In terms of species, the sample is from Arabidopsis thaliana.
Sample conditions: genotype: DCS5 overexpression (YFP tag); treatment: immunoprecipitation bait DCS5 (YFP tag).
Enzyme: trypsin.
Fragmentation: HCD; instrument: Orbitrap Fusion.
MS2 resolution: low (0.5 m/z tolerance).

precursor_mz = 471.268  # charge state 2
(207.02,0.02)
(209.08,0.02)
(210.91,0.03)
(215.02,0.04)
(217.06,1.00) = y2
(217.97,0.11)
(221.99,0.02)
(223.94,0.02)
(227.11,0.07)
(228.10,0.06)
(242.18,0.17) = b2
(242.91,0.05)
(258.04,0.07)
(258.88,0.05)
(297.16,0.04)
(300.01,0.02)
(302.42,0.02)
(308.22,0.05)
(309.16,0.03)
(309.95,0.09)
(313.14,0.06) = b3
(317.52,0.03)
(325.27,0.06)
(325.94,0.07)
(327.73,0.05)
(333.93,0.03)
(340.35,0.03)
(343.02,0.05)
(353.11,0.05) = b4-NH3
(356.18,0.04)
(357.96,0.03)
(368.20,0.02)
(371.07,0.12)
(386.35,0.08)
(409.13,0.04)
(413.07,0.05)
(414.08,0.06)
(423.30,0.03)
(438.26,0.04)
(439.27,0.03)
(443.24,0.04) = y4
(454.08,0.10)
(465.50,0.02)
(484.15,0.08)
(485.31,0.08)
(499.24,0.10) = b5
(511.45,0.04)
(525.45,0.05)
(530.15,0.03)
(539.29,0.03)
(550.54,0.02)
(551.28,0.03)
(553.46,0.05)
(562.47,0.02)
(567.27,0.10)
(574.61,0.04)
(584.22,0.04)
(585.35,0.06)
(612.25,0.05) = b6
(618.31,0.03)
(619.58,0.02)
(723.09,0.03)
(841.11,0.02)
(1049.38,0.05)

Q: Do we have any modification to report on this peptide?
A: No, there is none to report.

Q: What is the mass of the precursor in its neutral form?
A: Result 940.521 Da; calc: (m/z − 1.00728) × 2.

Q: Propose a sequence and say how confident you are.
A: LQAGEILPT, high

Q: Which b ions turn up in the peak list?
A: b2, b3, b5 and b6.

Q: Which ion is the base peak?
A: The peak at m/z 217.06 belongs to y2, i.e. the last 2 residues (PT), charge 1+.